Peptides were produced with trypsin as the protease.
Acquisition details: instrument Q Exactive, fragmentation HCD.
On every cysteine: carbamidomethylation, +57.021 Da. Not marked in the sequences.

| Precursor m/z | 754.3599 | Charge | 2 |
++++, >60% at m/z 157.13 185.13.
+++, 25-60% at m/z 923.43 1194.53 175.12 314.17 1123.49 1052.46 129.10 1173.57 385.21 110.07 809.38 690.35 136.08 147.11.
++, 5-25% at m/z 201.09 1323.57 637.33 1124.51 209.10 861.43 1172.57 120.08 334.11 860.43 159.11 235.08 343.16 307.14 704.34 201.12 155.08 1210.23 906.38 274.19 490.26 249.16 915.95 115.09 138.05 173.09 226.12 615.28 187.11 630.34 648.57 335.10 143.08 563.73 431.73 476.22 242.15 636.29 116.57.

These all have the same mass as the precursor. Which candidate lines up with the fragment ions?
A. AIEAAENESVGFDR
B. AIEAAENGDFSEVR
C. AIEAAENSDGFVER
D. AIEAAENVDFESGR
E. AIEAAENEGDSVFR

B = AIEAAENGDFSEVR. Ion matches (b and y): 10 for A, 13 for B, 10 for C, 10 for D and 10 for E.

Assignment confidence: 99%
Peaks accounted for: y1 = 175.12, y2 = 274.19, y4 = 490.26, y5 = 637.33, y7 = 809.38, y8 = 923.43, y9 = 1052.46, y10 = 1123.49, y11 = 1194.53, y12 = 1323.57, b2 = 185.13, b3 = 314.17, b4 = 385.21, y8-NH3 = 906.38, a2 = 157.13, internal AA-CO = 115.09, internal AA = 143.08, internal EA-CO = 173.09, internal EA = 201.09, immonium F = 120.08